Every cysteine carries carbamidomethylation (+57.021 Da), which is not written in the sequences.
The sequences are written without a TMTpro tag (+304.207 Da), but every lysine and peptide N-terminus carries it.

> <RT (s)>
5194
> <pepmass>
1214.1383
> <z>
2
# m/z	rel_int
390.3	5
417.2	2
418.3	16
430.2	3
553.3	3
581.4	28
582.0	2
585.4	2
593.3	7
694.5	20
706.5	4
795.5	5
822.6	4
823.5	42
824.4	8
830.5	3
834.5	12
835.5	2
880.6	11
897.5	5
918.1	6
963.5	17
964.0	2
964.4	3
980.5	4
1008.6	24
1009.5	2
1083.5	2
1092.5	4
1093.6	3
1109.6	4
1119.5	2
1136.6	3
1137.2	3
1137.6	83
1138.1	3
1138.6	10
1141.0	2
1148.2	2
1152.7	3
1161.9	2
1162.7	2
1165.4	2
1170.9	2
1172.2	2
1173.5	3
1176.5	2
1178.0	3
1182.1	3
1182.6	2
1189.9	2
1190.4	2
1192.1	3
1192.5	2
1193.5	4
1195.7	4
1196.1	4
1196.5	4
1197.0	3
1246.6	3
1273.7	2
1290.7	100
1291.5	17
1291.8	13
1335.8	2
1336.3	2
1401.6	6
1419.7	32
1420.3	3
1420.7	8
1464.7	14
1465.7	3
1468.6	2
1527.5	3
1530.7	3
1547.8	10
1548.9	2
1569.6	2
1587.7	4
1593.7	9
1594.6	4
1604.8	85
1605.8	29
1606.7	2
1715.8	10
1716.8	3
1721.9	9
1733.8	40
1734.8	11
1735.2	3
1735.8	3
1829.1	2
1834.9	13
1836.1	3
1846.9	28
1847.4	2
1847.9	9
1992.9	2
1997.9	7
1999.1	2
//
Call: LYLEGQEPTEEQLYAAIR (confidence 0.99)
Chemical formula: C103[13C]7H172N24[15N]2O35; Monoisotopic mass: 2426.2654 Da; Cleavages seen: 13 of 17; Stretches of unproven order: P8-T9, A15-R18
What each peak is: 430.2 is y4, 593.3 is y5, 706.5 is y6, 834.5 is y7, 963.5 is y8, 1290.7 is y11, 1419.7 is y12, 1547.8 is y13, 1604.8 is y14, 1733.8 is y15, 1846.9 is y16, 418.3 is b1, 581.4 is b2, 694.5 is b3, 823.5 is b4, 880.6 is b5, 1008.6 is b6, 1137.6 is b7, 1335.8 is b9, 1464.7 is b10, 1593.7 is b11, 1721.9 is b12, 1834.9 is b13, 1997.9 is b14, 1273.7 is y11-17, 1401.6 is y12-18, 1530.7 is y13-17, 1587.7 is y14-17, 1715.8 is y15-18, 1992.9 is y17-17, 1119.5 is b7-18, 390.3 is a1, 553.3 is a2, 795.5 is a4, 980.5 is a6, 1109.6 is a7, 824.4 is b4 M+1, 835.5 is y7 M+1, 1009.5 is b6 M+1, 1465.7 is b10 M+1, 1548.9 is y13 M+1, 1594.6 is b11 M+1, 1605.8 is y14 M+1, 1734.8 is y15 M+1, 1836.1 is b13 M+1, 1999.1 is b14 M+1

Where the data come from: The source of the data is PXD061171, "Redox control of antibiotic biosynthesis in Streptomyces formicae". Organism of origin: Streptomyces formicae. Experimental condition: material: whole-cell biomass; medium: SFM agar; time: 5 days growth. The peptides result from digestion with trypsin. Fragment spectra were generated by CID and measured on Orbitrap Eclipse. Fragment masses are of low resolution, good to about 0.5 m/z.